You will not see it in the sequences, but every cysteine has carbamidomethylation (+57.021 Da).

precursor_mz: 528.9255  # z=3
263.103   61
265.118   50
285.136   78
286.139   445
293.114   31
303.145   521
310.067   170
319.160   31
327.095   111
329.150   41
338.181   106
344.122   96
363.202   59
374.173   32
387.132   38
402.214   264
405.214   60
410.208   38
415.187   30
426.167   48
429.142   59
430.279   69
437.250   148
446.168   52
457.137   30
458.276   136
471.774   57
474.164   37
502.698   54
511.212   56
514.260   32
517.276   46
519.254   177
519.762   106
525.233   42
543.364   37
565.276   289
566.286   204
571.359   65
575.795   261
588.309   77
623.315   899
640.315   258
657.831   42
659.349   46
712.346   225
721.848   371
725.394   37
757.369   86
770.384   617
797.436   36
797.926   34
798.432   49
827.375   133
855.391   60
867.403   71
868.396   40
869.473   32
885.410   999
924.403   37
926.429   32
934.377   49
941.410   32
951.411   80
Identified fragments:
- y4, 517.276
- y10^2+, 519.254
- y11^2+, 575.795
- y5, 588.309
- y12^2+, 640.315
- y6, 659.349
- y13^2+, 721.848
- y14^2+, 757.369
- b8, 855.391
- y8, 867.403
- b9, 926.429
Potential peptides: {"AAYELAVDAAAENVR + a sodium ion in place of a proton (+21.982 Da) (site open)": "90%"}
Protein: adenosine deaminase (add, Q1DC52)
Location: 82-96
Taxon: Myxococcus xanthus

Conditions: The sample was prepared from Myxococcus xanthus DK 1622. Sample conditions: strain: DK1622 background; material: cells. Enzyme used for proteolysis: trypsin. Instrument: Orbitrap Exploris 480 (fragmentation by HCD).